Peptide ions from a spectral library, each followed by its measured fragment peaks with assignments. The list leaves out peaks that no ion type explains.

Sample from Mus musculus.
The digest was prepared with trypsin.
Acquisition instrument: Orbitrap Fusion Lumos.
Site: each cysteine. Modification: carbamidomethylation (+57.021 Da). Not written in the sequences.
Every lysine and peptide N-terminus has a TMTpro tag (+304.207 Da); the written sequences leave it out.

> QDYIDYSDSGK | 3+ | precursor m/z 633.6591
(136.075, 999) [Imm-Y]
(175.071, 27) [internal SD-CO]
(203.066, 50) [internal SD]
(223.108, 30) [internal YS-CO]
(229.118, 53) [internal ID]
(251.102, 232) [internal YS]
(279.097, 47) [internal DY]
(305.214, 250) [intact tag]
(433.273, 155) [b1]
(451.320, 410) [y1]
(508.341, 335) [y2]
(548.299, 720) [b2]
(595.373, 250) [y3]
(683.367, 113) [a3]
(692.389, 28) [y4-H2O]
(710.401, 198) [y4]
(711.362, 626) [b3]
(779.421, 32) [y5-H2O]
(796.449, 38) [a4]
(797.431, 135) [y5]
(824.446, 130) [b4]
(939.472, 570) [b5]
Confidence: high

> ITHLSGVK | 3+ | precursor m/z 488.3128
(110.071, 859) [Imm-H]
(183.113, 27) [internal LS-H2O]
(201.123, 24) [internal LS]
(211.119, 34) [internal TH-CO]
(223.155, 35) [internal HL-CO]
(239.114, 53) [internal TH]
(251.150, 46) [internal HL]
(305.214, 224) [intact tag]
(352.198, 30) [internal THL]
(390.304, 154) [a1]
(418.299, 536) [b1]
(451.320, 545) [y1]
(491.351, 36) [a2]
(501.335, 305) [b2-H2O]
(519.346, 999) [b2]
(550.388, 83) [y2]
(607.409, 201) [y3]
(628.410, 371) [a3]
(638.395, 140) [b3-H2O]
(656.405, 494) [b3]
(676.431, 26) [y4-H2O]
(694.441, 405) [y4]
(769.488, 35) [b4]
(807.525, 81) [y5]
(838.510, 36) [b5-H2O]
(856.522, 46) [b5]
(895.531, 38) [b6-H2O]
(913.543, 74) [b6]
Confidence: high

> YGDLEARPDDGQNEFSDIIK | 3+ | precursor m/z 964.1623
(120.080, 144) [Imm-F]
(136.075, 183) [Imm-Y]
(305.214, 848) [intact tag]
(451.320, 999) [y1]
(468.278, 583) [b1]
(564.404, 509) [y2]
(640.325, 476) [b3]
(661.339, 223) [b9^2]
(718.853, 277) [b10^2]
(792.518, 150) [y4]
(879.545, 139) [y5]
(882.451, 337) [b5]
(1164.042, 207) [b18^2]
(2213.990, 725) [b17]
Confidence: high